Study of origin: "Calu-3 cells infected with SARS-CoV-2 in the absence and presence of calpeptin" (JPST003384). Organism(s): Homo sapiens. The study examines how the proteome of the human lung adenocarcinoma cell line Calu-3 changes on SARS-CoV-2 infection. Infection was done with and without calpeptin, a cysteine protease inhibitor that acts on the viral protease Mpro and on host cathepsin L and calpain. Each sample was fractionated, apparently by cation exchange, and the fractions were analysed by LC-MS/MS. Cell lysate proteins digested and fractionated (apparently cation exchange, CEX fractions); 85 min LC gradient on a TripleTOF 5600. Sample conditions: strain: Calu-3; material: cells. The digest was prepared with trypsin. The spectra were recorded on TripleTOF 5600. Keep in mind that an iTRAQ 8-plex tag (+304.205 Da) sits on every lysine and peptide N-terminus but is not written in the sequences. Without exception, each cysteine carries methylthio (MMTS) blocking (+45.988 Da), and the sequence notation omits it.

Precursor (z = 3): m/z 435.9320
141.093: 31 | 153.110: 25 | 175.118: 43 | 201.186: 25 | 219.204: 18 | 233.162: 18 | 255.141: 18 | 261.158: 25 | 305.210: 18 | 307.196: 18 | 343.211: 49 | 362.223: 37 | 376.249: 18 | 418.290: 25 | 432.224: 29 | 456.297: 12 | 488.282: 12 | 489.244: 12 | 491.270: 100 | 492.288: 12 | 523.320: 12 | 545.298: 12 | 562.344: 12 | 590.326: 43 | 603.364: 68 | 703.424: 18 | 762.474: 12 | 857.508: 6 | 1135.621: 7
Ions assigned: 175.12 y1; 343.21 y3; 456.30 y4; 603.36 y5; 376.25 b1; 491.27 b2; 703.42 b4; 255.14 y2-NH3; 562.34 a3; 261.16 int LF; 305.21 intact tag
Ranking:
  ADVLFIAPR (99%)
PTMs: only the fixed ones | Elemental formula: C54[13C]7H100N15[15N]O15 | Calculated monoisotopic mass: 1304.7759 Da | Precursor mass error: -1.3 ppm | Explained intensity: 52% | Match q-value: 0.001